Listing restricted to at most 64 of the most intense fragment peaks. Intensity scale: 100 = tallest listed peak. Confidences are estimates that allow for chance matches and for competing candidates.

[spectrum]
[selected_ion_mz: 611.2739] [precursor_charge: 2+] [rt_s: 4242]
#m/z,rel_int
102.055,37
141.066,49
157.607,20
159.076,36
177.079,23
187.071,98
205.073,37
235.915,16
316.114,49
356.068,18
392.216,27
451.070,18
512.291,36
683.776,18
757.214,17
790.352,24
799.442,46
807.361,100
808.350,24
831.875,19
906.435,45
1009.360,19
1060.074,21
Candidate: ADEVDNWGSTK
Match confidence: fairly confident
Modifications: none
Monoisotopic mass: 1220.5309 Da
Mass error: +1.9 ppm
Bond coverage: 4 of 10
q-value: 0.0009
Protein match: Uncharacterized protein (LOC112279795, A0A7I4DEK9)
Order not fixed by the main ion series: A1-D2, D5-W7, G8-K11
Annotated peaks: immonium E at 102.06, a2 at 159.08, b2 at 187.07, b3 at 316.11, y4 at 392.22, y7 at 807.36, y8 at 906.44

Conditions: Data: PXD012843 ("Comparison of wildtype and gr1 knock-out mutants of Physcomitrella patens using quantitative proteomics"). The biological material was derived from Physcomitrium patens. Conditions of this sample: material: protonema; treatment: high light; time: 1 h; mixed genotypes: wild type background (plastid roGFP2 sensor line) and gr1 knockout. The proteins were cleaved with trypsin. Spectra were acquired by HCD fragmentation; the instrument was Q Exactive.